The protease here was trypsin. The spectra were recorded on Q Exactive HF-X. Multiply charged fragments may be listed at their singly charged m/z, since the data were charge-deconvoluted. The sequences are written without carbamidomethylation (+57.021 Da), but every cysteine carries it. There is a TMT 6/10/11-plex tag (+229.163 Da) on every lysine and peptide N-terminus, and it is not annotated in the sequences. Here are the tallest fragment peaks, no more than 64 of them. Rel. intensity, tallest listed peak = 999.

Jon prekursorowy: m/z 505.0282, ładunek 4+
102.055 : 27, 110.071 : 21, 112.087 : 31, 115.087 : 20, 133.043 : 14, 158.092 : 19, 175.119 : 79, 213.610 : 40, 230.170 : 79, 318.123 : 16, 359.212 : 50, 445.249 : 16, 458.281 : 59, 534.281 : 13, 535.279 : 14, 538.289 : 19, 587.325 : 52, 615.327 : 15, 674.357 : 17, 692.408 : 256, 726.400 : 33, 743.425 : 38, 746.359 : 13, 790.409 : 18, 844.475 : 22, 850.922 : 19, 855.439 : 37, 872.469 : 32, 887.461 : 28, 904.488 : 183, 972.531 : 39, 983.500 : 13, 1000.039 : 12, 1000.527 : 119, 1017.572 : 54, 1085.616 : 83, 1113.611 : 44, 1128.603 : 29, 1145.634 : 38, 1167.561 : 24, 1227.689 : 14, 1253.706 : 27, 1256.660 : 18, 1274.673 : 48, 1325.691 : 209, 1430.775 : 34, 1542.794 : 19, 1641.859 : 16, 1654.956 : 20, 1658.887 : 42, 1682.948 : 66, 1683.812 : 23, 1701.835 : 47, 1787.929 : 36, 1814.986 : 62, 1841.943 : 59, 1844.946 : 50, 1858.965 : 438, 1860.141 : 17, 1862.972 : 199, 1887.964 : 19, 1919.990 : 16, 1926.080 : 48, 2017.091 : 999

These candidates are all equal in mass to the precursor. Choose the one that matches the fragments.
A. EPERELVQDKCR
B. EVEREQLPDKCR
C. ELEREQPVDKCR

B: EVEREQLPDKCR.

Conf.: 99%
Assignments: 102.055 -> imm. E, 112.087 -> imm. R-NH3, 133.043 -> imm. C(cam), 158.092 -> y1-NH3, 175.119 -> y1, 230.170 -> intact tag, 318.123 -> y2-NH3, 359.212 -> b1, 458.281 -> b2, 587.325 -> b3, 692.408 -> y3, 726.400 -> b4-NH3, 743.425 -> b4, 790.409 -> y4-NH3, 844.475 -> a5, 855.439 -> b5-NH3, 872.469 -> b5, 887.461 -> y5-NH3, 904.488 -> y5, 972.531 -> a6, 983.500 -> b6-NH3, 1000.527 -> b6, 1017.572 -> y6, 1085.616 -> a7, 1113.611 -> b7, 1128.603 -> y7-NH3, 1145.634 -> y7, 1256.660 -> y8-H2O, 1274.673 -> y8, 1325.691 -> b9, 1430.775 -> y9, 1542.794 -> y10-NH3, 1641.859 -> y11-NH3, 1654.956 -> a10, 1658.887 -> y11, 1682.948 -> b10, 2017.091 -> p